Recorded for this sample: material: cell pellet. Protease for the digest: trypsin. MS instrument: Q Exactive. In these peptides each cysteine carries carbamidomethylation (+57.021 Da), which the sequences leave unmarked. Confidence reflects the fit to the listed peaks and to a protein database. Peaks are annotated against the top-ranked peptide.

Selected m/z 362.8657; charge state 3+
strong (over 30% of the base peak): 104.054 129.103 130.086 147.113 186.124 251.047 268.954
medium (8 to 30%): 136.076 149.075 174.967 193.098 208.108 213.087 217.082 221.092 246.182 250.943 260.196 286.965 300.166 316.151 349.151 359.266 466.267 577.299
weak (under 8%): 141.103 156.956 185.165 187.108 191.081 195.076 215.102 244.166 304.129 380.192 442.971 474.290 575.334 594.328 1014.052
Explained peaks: y1+ +K (147.113), y2+ +I (260.196), y3+ +V (359.266), y4+ +D (474.290), y5+ +T (575.334), b2+ +GK (186.124), b3+ +N (300.166), y1-H2O+ (129.103), y1-NH3+ (130.086), b4-NH3+ (380.192), internal-TDV (316.151)
Peptide call: GKNPDTDVIK [very high, 99%]
Modifications: none
Calculated monoisotopic mass: 1085.5717 Da
Matched intensity: 42%
Bonds covered: 7 of 9
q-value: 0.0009
Source protein: Periplasmic binding protein domain-containing protein (HMPREF9195_00529, A0AA87NTS4)